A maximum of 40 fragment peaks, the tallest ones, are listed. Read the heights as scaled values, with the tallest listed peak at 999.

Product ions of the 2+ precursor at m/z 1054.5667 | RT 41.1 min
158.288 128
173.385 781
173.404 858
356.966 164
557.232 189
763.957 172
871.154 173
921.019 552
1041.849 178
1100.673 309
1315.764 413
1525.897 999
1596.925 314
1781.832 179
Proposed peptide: SSSSYAPISQGLITSAAIGAVK, probability 0.60
Precursor neutral mass: 2107.119 Da
Peak identities:
158.288 128 ?
173.385 781 ?
173.404 858 ?
356.966 164 ?
557.232 189 ?
763.957 172 ?
871.154 173 ?
921.019 552 ?
1041.849 178 ?
1100.673 309 y12
1315.764 413 y14
1525.897 999 y16
1596.925 314 y17
1781.832 179 ?

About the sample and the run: Sample organism: Ferrimicrobium acidiphilum DSM 19497. Experimental condition: run type: fraction series; strain: DSM 19497; material: cells; fraction: basic reverse phase fraction 02. Protease used: trypsin. The peptide ions were fragmented by HCD; the mass spectrometer was Orbitrap Fusion.